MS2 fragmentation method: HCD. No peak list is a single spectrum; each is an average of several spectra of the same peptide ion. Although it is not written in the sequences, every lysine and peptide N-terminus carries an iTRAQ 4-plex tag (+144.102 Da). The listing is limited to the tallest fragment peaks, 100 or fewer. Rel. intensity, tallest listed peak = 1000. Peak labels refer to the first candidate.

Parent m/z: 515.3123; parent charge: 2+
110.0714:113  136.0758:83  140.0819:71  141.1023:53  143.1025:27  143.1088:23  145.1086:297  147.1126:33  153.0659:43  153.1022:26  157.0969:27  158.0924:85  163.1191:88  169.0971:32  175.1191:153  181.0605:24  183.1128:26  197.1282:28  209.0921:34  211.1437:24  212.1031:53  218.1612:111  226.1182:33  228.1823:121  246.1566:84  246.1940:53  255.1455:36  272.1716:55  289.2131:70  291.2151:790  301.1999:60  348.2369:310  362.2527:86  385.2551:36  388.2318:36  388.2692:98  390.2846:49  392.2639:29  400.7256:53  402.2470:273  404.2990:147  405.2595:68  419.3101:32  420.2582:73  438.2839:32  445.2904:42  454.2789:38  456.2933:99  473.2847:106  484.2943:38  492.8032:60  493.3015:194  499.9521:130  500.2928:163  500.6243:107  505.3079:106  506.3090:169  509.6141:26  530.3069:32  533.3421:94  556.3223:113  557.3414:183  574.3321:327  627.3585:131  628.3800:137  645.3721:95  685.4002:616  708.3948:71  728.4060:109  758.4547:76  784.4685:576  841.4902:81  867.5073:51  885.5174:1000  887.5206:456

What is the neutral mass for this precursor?
In daltons, 1028.610, from (m/z − 1.00728) × 2.

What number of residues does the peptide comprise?
Number of residues: 9.

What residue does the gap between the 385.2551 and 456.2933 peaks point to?
Measured gap 71.0382 versus residue mass 71.0371: a match to alanine (A).

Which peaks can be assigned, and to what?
[(145.1086, "whole tag"), (158.0924, "y1-NH3"), (175.1191, "y1"), (218.1612, "a1"), (246.1566, "b1"), (255.1455, "y2-NH3"), (272.1716, "y2"), (385.2551, "y3"), (402.2470, "b3"), (438.2839, "y4-H2O"), (445.2904, "a4"), (456.2933, "y4"), (473.2847, "b4"), (506.3090, "precursor-H2O^2"), (556.3223, "b5-H2O"), (557.3414, "y5"), (574.3321, "b5"), (627.3585, "b6-H2O"), (628.3800, "y6"), (645.3721, "b6"), (685.4002, "y7"), (758.4547, "b7"), (784.4685, "y8")]

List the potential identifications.
TVGATALPR (confidence 0.99)

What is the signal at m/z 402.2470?
The peak at m/z 402.2470 comes from b3, that is, the first 3 residues (TVG), charge 1+.